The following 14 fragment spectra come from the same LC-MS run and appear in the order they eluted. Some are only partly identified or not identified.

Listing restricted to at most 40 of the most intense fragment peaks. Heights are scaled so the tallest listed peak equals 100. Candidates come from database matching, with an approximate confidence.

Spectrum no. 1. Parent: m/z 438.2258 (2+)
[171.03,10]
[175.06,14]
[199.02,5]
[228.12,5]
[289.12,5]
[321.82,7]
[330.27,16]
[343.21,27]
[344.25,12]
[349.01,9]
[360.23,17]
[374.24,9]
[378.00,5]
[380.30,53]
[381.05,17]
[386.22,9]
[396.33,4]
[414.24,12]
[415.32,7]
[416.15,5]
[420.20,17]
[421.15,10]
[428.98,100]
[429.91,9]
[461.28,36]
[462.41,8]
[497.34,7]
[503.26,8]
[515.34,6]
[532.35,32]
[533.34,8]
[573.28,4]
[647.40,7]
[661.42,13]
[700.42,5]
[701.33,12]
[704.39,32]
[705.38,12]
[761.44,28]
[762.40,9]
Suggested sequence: LGGDATANR isolated at M+1
Conf.: 0.99
Bond coverage: 8 of 8
What each peak is:
b2 171.03
y1 175.06
b3 228.12
y2 289.12
b4 343.21
y3 360.23
a5 386.22
b5-H2O 396.33
b5 414.24
p-H2O²⁺ 428.98
y4 461.28
y4 iso1 462.41
b6-H2O 497.34
y5 532.35
y5 iso1 533.34
y6 647.40
b8 700.42
y7 704.39
y7 iso1 705.38
y8 761.44
y8 iso1 762.40

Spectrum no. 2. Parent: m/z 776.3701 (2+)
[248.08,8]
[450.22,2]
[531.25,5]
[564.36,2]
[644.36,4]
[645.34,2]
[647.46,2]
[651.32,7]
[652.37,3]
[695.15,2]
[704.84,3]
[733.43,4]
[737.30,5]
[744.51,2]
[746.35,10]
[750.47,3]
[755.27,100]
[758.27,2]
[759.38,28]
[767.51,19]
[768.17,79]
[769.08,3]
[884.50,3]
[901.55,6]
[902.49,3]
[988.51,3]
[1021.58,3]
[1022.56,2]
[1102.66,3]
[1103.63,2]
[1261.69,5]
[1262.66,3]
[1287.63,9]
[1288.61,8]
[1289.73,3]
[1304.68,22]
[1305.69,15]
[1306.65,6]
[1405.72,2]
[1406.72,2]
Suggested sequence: [Carbamyl]-TRTELQESNSDTK
Conf.: 0.80
What each peak is:
y2 248.08
y4 450.22
b4 531.25
y5 564.36
b5 644.36
b5 iso1 645.34
y6 651.32
y6 iso1 652.37
a6 744.51
b6-NH3 755.27
p-H2O²⁺ 767.51
b7-NH3 884.50
b7 901.55
b7 iso1 902.49
b8 988.51
y9 1021.58
y9 iso1 1022.56
b9 1102.66
b9 iso1 1103.63
b11-NH3 1287.63
b11-NH3 iso1 1288.61
b11 1304.68
b11 iso1 1305.69
b12 1405.72
b12 iso1 1406.72

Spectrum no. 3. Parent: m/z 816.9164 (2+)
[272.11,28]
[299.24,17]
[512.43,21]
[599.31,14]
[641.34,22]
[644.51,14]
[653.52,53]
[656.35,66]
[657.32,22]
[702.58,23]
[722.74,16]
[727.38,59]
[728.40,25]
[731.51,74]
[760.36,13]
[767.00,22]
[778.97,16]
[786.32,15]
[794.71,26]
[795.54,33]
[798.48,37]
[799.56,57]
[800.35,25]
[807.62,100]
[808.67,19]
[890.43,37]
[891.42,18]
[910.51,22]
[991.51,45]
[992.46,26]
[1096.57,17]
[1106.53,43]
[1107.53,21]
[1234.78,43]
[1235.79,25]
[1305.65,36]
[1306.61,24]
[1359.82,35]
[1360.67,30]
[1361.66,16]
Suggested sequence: VAGVAQDTYAGSSLHR isolated at M+1
Conf.: 0.99
Bond coverage: 11 of 15
What each peak is:
a4 299.24
y4 512.43
y5 599.31
b7 641.34
y12-H2O²⁺ 644.51
y12²⁺ 653.52
y6 656.35
y6 iso1 657.32
y7 727.38
y7 iso1 728.40
y14²⁺ 731.51
y15²⁺ 767.00
p-H2O²⁺ 807.62
y8 890.43
y8 iso1 891.42
y9 991.51
y9 iso1 992.46
y10 1106.53
y10 iso1 1107.53
y11 1234.78
y11 iso1 1235.79
y12 1305.65
y12 iso1 1306.61

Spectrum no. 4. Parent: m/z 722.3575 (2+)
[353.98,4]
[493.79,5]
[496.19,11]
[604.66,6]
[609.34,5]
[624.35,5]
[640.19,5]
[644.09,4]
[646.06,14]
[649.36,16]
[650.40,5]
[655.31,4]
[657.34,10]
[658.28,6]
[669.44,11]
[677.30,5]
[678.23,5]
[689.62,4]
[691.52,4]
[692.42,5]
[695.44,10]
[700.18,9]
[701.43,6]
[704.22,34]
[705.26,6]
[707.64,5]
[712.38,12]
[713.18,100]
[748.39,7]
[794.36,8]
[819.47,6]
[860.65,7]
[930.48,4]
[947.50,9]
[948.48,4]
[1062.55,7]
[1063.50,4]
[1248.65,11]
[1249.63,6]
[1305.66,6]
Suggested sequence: HGWDQAVGSSGTIK isolated at M+1
Conf.: 0.99
Bond coverage: 7 of 13
What each peak is:
b4 496.19
b5 624.35
y7 649.36
y7 iso1 650.40
b6-H2O 677.30
b6-NH3 678.23
b6 695.44
p-H2O²⁺ 713.18
y8 748.39
b7 794.36
y9 819.47
y10-NH3 930.48
y10 947.50
y10 iso1 948.48
y11 1062.55
y11 iso1 1063.50
y12 1248.65
y12 iso1 1249.63
y13 1305.66

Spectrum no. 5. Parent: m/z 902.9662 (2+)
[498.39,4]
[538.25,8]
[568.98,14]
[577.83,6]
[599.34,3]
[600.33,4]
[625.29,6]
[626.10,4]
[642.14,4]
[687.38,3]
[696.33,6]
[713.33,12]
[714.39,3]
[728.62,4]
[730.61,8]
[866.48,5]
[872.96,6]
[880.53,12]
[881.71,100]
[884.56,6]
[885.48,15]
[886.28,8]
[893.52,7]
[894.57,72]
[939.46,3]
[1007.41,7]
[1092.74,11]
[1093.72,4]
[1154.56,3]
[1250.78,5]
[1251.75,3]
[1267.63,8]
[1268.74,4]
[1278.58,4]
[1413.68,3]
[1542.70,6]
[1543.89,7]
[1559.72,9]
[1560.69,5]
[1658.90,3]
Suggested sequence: [Carbamyl]-RQAVTNPENTIYEVK
Conf.: 0.65
What each peak is:
y4 538.25
b10-H2O²⁺ 568.98
b10²⁺ 577.83
b5 599.34
b6-NH3 696.33
b6 713.33
b6 iso1 714.39
y7 866.48
b8 939.46
y9 1092.74
y9 iso1 1093.72
b10 1154.56
b11 1267.63
b11 iso1 1268.74
b12-NH3 1413.68
b13-NH3 1542.70
b13-NH3 iso1 1543.89
b13 1559.72
b13 iso1 1560.69
b14 1658.90

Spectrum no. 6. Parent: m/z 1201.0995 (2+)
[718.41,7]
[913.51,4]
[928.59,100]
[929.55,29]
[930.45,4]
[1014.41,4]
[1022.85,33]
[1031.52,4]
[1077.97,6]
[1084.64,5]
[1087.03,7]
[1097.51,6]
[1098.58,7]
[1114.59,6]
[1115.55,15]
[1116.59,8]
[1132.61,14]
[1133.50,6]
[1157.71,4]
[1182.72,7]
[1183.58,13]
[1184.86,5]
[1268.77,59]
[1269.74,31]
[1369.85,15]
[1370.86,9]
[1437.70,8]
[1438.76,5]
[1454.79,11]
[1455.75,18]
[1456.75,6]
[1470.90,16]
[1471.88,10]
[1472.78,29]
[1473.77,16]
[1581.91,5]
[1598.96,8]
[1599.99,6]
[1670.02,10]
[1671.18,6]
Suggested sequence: NNQPNYAQTTPSGVPINTQEVK isolated at M+1
Conf.: 0.90
Bond coverage: 9 of 21
What each peak is:
y6 718.41
b8-NH3 913.51
y8 928.59
y8 iso1 929.55
b9-NH3 1014.41
y19²⁺ 1022.85
b9 1031.52
y10 1084.64
b10-H2O 1114.59
b10-NH3 1115.55
b10-NH3 iso1 1116.59
b10 1132.61
b10 iso1 1133.50
y12 1268.77
y12 iso1 1269.74
y13 1369.85
y13 iso1 1370.86
b14-H2O 1454.79
b14-NH3 1455.75
b14-NH3 iso1 1456.75
y14 1470.90
y14 iso1 1471.88
b14 1472.78
b14 iso1 1473.77
y15-NH3 1581.91
y15 1598.96
y15 iso1 1599.99
y16 1670.02
y16 iso1 1671.18

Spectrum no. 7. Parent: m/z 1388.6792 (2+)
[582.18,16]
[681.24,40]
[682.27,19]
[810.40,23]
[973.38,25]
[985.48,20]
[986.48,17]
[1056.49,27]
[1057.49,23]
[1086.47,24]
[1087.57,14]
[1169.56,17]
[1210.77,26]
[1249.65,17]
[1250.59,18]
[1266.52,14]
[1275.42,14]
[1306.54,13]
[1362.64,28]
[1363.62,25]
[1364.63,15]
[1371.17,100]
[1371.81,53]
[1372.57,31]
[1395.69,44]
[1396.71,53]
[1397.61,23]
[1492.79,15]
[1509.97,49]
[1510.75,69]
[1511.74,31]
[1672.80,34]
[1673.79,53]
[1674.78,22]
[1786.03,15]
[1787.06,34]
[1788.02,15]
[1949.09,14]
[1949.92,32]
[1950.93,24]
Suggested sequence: QVEAGN[Deamidated]VEYLYNPELATNQHINMK
Conf.: 0.60
Also possible: QVEAGNVEYLYNPELATNQHINMK isolated at M+1 (0.15); QVEAGNVEYLYN[Deamidated]PELATNQHINMK (0.10)
What each peak is (first sequence):
b6-H2O 582.18
b7-H2O 681.24
b8-H2O 810.40
b9-H2O 973.38
y8 985.48
y9 1056.49
y9 iso1 1057.49
b10-H2O 1086.47
y10 1169.56
y21²⁺ 1210.77
b11-H2O 1249.65
b11-NH3 1250.59
y22²⁺ 1275.42
y12 1395.69
y13-NH3 1492.79
y13 1509.97
y14 1672.80
y15 1786.03
y16 1949.09

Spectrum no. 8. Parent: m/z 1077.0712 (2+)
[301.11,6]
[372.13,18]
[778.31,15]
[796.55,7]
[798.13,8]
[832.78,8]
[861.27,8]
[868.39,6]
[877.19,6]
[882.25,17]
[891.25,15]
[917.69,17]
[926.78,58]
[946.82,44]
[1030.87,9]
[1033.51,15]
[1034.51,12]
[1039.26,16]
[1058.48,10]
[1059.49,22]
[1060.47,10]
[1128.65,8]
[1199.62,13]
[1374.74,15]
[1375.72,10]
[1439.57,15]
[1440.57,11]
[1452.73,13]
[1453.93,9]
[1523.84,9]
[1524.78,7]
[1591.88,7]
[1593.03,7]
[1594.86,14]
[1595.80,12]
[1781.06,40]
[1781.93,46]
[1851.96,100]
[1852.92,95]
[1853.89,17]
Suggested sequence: MEPAVLHPGPVAGPVAASVAPQG isolated at M+1
Conf.: 0.90
Bond coverage: 10 of 22
What each peak is:
y3 301.11
y4 372.13
b7 778.31
b17²⁺ 798.13
b19²⁺ 891.25
b20-H2O²⁺ 917.69
b20²⁺ 926.78
y21²⁺ 946.82
b22²⁺ 1039.26
b11 1128.65
b12 1199.62
y16 1374.74
y16 iso1 1375.72
b15 1452.73
b15 iso1 1453.93
b16 1523.84
b16 iso1 1524.78
b17 1594.86
b17 iso1 1595.80
b19 1781.06
b19 iso1 1781.93
b20 1851.96
b20 iso1 1852.92

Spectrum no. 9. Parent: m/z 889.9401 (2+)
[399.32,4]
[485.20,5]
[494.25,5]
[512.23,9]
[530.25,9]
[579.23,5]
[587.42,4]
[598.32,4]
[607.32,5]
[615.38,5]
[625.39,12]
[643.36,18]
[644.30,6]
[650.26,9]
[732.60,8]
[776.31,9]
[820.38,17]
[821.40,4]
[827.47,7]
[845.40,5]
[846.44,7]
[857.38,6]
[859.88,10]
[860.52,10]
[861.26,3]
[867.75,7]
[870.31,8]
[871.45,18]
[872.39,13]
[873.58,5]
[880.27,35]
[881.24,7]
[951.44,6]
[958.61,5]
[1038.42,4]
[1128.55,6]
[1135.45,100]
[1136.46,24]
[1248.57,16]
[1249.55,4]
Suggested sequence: LLSSELPSMGLADDSSR isolated at M+1
Conf.: 0.99
Bond coverage: 8 of 16
What each peak is:
b5-H2O 512.23
b5 530.25
y5 579.23
a6 615.38
b6-H2O 625.39
b6 643.36
b6 iso1 644.30
y6 650.26
y15²⁺ 776.31
y8 820.38
y8 iso1 821.40
b8 827.47
p-H2O²⁺ 880.27
y9 951.44
b9 958.61
y10 1038.42
b11 1128.55
y11 1135.45
y11 iso1 1136.46
y12 1248.57
y12 iso1 1249.55

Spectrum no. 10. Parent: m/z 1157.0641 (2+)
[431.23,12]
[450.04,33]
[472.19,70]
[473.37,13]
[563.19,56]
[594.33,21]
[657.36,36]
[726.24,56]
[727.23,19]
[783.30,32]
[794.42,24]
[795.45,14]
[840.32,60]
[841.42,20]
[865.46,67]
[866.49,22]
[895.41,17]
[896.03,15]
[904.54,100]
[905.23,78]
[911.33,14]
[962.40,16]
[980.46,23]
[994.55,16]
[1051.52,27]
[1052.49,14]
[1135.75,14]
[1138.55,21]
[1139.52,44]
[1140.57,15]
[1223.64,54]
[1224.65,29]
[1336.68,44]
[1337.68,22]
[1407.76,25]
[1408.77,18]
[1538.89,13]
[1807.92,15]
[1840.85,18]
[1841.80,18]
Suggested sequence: AGNFDPTAMALATADAHGQPSLR isolated at M+1
Conf.: 0.99
Bond coverage: 11 of 22
What each peak is:
y4 472.19
y4 iso1 473.37
y6 657.36
y7 794.42
y7 iso1 795.45
y8 865.46
y8 iso1 866.49
y18-H2O²⁺ 895.41
y18²⁺ 904.54
b9 905.23
y9-H2O or y19²⁺ 962.40
y9 980.46
y10 1051.52
y10 iso1 1052.49
y12 1223.64
y12 iso1 1224.65
y13 1336.68
y13 iso1 1337.68
y14 1407.76
y14 iso1 1408.77
y15 1538.89
y18 1807.92
b19 1840.85
b19 iso1 1841.80

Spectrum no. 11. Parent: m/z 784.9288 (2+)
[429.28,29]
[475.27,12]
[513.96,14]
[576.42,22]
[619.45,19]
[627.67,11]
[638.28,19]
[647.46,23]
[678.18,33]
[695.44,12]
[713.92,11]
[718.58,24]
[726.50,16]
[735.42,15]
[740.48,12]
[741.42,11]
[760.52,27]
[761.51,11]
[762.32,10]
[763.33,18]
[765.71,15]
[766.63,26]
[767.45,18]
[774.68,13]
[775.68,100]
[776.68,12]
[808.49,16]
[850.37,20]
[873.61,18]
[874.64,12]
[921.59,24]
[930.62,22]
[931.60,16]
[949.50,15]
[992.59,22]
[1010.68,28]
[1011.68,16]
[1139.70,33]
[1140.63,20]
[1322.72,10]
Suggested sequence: VNTGWHLIAFPNAK isolated at M+1
Conf.: 0.99
Bond coverage: 8 of 13
What each peak is:
y4 429.28
y5 576.42
y11²⁺ 627.67
y6 647.46
y12²⁺ 678.18
b6 695.44
y7 760.52
y7 iso1 761.51
p-H2O²⁺ 775.68
b7 808.49
y8 873.61
y8 iso1 874.64
b8 921.59
b9 992.59
y9 1010.68
y9 iso1 1011.68
b10 1139.70
b10 iso1 1140.63

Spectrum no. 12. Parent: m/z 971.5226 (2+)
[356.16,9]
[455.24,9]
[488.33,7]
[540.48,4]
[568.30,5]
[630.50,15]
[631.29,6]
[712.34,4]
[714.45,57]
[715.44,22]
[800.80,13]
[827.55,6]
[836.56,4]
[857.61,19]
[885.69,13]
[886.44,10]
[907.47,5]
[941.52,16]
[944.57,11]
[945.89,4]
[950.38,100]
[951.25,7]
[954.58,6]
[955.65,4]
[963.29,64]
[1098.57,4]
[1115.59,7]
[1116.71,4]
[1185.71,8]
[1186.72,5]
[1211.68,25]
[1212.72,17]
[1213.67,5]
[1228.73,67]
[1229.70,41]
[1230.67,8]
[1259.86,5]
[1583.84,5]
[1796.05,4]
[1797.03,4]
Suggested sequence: [Carbamyl]-EVAPQDRYLIPEEVLK
Conf.: 0.65
What each peak is:
y4 488.33
b5 568.30
y10²⁺ 630.50
y6 714.45
y6 iso1 715.44
y13²⁺ 800.80
y7 827.55
y15²⁺ 885.69
b9-NH3 1098.57
b9 1115.59
b9 iso1 1116.71
b10-NH3 1211.68
b10-NH3 iso1 1212.72
b10 1228.73
b10 iso1 1229.70
y10 1259.86
b13 1583.84
b15 1796.05
b15 iso1 1797.03

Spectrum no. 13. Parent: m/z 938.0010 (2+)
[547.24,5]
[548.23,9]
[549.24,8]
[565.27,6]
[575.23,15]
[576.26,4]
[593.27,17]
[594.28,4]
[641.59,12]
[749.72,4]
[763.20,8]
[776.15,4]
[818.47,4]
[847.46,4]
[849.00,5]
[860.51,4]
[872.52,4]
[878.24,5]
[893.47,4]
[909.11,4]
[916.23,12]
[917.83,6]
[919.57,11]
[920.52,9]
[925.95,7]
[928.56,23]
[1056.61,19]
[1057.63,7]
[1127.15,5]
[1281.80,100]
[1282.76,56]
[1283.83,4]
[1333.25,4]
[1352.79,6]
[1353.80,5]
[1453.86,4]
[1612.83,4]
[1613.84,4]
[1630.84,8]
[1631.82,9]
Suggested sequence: YWATAPQPVQDFLLPK isolated at M+1
Conf.: 0.90
Bond coverage: 6 of 15
What each peak is:
a5 565.27
b5-H2O 575.23
b5 593.27
b5 iso1 594.28
y11²⁺ 641.59
b7 818.47
y7 860.51
p-H2O²⁺ 928.56
y9 1056.61
y9 iso1 1057.63
y11 1281.80
y11 iso1 1282.76
y12 1352.79
y12 iso1 1353.80
y13 1453.86
b14-H2O 1612.83
b14 1630.84
b14 iso1 1631.82

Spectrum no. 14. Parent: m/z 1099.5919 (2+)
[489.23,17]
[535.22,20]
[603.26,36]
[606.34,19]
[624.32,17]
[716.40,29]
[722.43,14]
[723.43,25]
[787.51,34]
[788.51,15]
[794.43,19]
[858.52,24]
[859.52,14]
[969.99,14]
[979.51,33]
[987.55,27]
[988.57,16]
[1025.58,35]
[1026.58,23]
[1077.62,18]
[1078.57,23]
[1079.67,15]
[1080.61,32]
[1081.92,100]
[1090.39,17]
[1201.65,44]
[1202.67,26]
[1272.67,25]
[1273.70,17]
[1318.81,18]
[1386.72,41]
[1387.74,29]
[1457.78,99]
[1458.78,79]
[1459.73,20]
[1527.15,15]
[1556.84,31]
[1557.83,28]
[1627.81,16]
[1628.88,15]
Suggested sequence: QLLNTAVANAVDEAALNWGVK isolated at M+1
Conf.: 0.98
Bond coverage: 12 of 20
What each peak is:
y4 489.23
y5 603.26
b6-NH3 624.32
y6 716.40
b7-H2O 722.43
b7-NH3 723.43
y7 787.51
y7 iso1 788.51
b8-NH3 794.43
y8 858.52
y8 iso1 859.52
b10-NH3 979.51
y9 987.55
y9 iso1 988.57
b11-H2O 1077.62
b11-NH3 1078.57
b11-NH3 iso1 1079.67
p-H2O²⁺ 1090.39
y11 1201.65
y11 iso1 1202.67
y12 1272.67
y12 iso1 1273.70
y13 1386.72
y13 iso1 1387.74
y14 1457.78
y14 iso1 1458.78
y15 1556.84
y15 iso1 1557.83
y16 1627.81
y16 iso1 1628.88

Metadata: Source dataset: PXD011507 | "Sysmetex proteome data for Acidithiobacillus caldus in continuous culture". Sample origin: Acidithiobacillus caldus. Acetone-precipitated proteins dissolved in urea/thiourea, reduced with DTT, alkylated with iodoacetamide, digested with LysC then trypsin, desalted on STAGE tips; nano-LC with a 180 min gradient, Orbitrap MS/MS, positive mode, data-dependent acquisition. Experimental condition: strain: DSM 8584; genome: GCF_000175575.2; setting: axenic continuous culture, 38 °C; medium: Mackintosh basal salt medium with 5 mM potassium tetrathionate, pH 2.0. Protease for the digest: trypsin. Fragment spectra were generated by CID and measured on LTQ Orbitrap Elite. Fragments were measured at unit resolution, so match them within 0.5 m/z.